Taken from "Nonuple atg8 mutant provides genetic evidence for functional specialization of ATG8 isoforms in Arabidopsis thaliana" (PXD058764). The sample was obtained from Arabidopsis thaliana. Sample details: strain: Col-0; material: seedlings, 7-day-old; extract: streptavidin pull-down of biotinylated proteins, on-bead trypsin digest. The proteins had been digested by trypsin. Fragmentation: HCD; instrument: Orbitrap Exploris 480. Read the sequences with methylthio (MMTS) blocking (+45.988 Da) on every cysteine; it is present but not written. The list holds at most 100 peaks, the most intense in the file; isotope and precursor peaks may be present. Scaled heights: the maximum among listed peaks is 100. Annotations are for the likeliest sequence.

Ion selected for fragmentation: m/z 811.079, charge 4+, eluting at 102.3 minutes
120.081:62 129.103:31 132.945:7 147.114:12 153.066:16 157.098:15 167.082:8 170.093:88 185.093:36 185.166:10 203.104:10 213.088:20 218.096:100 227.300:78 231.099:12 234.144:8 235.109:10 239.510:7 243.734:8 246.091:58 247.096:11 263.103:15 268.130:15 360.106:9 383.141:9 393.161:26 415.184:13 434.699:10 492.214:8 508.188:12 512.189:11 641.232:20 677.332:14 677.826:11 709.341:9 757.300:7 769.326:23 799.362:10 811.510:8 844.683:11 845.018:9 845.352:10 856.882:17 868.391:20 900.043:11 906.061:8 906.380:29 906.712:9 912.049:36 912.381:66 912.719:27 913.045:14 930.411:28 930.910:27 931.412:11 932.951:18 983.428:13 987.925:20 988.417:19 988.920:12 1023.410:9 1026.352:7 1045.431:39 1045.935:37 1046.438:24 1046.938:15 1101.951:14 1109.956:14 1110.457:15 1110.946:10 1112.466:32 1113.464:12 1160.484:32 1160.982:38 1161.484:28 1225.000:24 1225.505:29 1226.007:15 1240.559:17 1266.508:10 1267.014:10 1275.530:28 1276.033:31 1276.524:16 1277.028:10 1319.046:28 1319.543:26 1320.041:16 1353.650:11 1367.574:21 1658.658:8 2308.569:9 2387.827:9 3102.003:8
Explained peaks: 147.114 is y1 +K, 234.144 is y2 +S, 383.141 is y3 +C, 512.189 is y4 +E, 641.232 is y5 +E, 769.326 is y6 +K, 868.391 is y7 +V, 434.699 is y7++, 983.428 is y8 +D, 492.214 is y8++, 1112.466 is y9 +E, 1240.559 is y10 +K, 1353.650 is y11 +I, 677.332 is y11++, 799.362 is y13++ +ED, 856.882 is y14++ +D, 930.411 is y15++ +F, 987.925 is y16++ +D, 1045.431 is y17++ +D, 1109.956 is y18++ +E, 1160.484 is y19++ +T, 1225.000 is y20++ +E, 1275.530 is y21++ +T, 1319.046 is y22++ +S, 1367.574 is y23++ +P, 912.049 is y23+++, 246.091 is b2 +NM, 393.161 is b3 +F, 508.188 is b4 +D, 1023.410 is b9, 129.103 is y1-H2O, 1266.508 is y21-H2O++, 218.096 is a2, 157.098 is int(PS-CO), 167.082 is int(PS-H2O), 185.093 is int(PS), 203.104 is int(TE-CO), 213.088 is int(DP), 231.099 is int(TE), 235.109 is int(FD-CO), 263.103 is int(FD), 360.106 is int(EDD), 415.184 is int(PSTE), 120.081 is imm(F), 247.096 is b2 M+1, 912.381 is y23+++ M+1, 912.719 is y23+++ M+2, 930.910 is y15++ M+1, 931.412 is y15++ M+2, 1045.935 is y17++ M+1, 1046.438 is y17++ M+2, 1046.938 is y17++ M+3, 1110.457 is y18++ M+1, 1113.464 is y9 M+1, 1160.982 is y19++ M+1, 1161.484 is y19++ M+2, 1225.505 is y20++ M+1, 1226.007 is y20++ M+2, 1267.014 is y21-H2O++ M+1, 1276.033 is y21++ M+1, 1276.524 is y21++ M+2, 1277.028 is y21++ M+3, 1319.543 is y22++ M+1, 1320.041 is y22++ M+2
Interpretation: NMFDPSTETEDDFDEDIKEDVKEECSK, probability 99%
Monoisotopic mass: 3240.2945 Da; Share of listed intensity explained: 75%; Measured neutral mass: 3240.287 Da; Residues the ladder does not order: N1-M2, E15-D16